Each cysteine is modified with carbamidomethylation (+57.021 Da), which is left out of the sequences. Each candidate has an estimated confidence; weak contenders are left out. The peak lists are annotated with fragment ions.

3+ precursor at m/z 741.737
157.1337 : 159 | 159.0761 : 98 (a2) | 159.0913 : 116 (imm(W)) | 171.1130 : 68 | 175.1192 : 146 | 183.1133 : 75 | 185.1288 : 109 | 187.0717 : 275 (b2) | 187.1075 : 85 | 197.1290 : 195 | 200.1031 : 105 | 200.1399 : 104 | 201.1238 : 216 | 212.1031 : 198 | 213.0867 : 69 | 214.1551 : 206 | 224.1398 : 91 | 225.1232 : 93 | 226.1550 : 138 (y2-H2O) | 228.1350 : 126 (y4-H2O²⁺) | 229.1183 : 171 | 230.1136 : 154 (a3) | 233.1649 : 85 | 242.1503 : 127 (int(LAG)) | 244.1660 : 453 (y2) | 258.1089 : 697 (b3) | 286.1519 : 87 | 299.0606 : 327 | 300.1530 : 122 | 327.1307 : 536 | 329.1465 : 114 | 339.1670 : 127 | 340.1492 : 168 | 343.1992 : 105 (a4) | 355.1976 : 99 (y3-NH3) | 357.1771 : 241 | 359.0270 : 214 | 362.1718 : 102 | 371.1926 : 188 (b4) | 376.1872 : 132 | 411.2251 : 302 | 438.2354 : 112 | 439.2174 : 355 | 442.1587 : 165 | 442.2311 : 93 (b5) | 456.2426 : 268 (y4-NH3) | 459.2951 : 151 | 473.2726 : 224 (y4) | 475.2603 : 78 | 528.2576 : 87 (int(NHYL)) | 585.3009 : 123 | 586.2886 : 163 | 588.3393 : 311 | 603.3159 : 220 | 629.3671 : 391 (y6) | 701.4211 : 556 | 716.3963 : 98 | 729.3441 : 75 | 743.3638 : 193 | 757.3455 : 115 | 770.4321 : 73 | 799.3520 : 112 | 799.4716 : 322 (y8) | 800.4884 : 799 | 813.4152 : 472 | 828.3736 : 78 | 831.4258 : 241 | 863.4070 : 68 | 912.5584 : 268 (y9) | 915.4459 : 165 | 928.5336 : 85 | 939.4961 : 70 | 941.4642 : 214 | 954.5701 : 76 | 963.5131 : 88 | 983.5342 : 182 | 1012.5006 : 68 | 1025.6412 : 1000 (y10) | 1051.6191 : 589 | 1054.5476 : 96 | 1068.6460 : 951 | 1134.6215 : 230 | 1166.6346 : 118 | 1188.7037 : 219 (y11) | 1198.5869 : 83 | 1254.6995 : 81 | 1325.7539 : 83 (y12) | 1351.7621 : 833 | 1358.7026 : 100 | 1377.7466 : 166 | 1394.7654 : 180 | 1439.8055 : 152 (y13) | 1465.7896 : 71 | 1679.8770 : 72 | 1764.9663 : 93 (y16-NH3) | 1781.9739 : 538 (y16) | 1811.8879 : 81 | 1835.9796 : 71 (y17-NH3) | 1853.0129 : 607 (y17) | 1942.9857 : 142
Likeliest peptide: ADALAGWVNHYLLGLGVTQPK
Assignment confidence: 99%
PTMs: none
Formula: C103H159N27O28
Theoretical neutral mass: 2222.1848 Da
Intensity explained: 33%
Backbone bonds with an ion: 13 of 20
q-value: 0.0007
Residues whose order the peaks leave open: A1-D2, G6-V8, G14-L15, G16-V17, T18-Q19, P20-K21

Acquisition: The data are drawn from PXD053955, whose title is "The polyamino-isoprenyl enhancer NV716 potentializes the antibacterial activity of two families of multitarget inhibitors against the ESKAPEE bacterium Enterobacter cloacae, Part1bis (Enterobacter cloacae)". The sample derives from Enterobacter cloacae. Experimental condition: strain: ATCC 23355; material: cell lysate; extract: streptavidin enrichment of click-labelled proteins. Peptides were produced with trypsin as the protease. Mass spectrometer used: Q Exactive Plus. These are deconvoluted peaks, so an ion of higher charge, the precursor included, can appear at its 1+ m/z.